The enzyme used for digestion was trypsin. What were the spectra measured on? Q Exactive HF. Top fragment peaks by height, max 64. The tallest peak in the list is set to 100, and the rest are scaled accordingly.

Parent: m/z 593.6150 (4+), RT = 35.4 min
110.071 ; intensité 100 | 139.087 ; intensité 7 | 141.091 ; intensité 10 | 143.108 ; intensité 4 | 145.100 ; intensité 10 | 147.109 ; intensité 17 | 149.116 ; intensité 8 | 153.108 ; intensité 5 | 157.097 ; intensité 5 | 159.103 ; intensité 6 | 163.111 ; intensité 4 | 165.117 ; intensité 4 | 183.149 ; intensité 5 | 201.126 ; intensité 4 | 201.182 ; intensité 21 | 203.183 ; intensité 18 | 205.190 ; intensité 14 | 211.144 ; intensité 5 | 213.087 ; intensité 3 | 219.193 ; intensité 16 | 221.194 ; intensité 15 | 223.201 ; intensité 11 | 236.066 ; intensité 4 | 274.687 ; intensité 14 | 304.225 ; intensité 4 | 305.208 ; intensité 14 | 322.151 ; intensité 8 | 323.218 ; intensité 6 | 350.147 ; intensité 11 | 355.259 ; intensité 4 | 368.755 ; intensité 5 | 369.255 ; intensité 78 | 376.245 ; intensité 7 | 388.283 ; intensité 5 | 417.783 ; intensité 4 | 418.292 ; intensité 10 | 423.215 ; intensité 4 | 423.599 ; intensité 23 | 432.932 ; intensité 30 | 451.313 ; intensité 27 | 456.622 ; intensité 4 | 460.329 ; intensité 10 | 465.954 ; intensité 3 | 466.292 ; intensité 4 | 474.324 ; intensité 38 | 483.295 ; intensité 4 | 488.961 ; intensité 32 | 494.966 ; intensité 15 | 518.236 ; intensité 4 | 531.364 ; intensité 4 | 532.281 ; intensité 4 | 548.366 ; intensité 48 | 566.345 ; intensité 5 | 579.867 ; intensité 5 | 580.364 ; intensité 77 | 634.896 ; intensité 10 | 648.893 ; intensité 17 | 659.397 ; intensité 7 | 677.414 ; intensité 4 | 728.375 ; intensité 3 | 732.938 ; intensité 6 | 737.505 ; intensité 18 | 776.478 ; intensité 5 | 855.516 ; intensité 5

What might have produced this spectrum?
(itraq8)-K(itraq8)PLPDHVSIVEPK(itraq8)
Confidence: almost certain

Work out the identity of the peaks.
451.313	y1 +K(itraq8)
548.366	y2 +P
274.687	y2(2+)
677.414	y3 +E
776.478	y4 +V
737.505	b1 +(itraq8)-K(itraq8)
369.255	b1(2+)
417.783	b2(2+) +P
474.324	b3(2+) +L
580.364	b5(2+) +PD
648.893	b6(2+) +H
432.932	b6(3+)
465.954	b7(3+) +V
494.966	b8(3+) +S
659.397	y3-H2O
732.938	b8-H2O(2+)
183.149	PL-CO internal
211.144	PL internal
213.087	PD internal
110.071	imm H
305.208	cleaved tag
466.292	b7(3+) iso1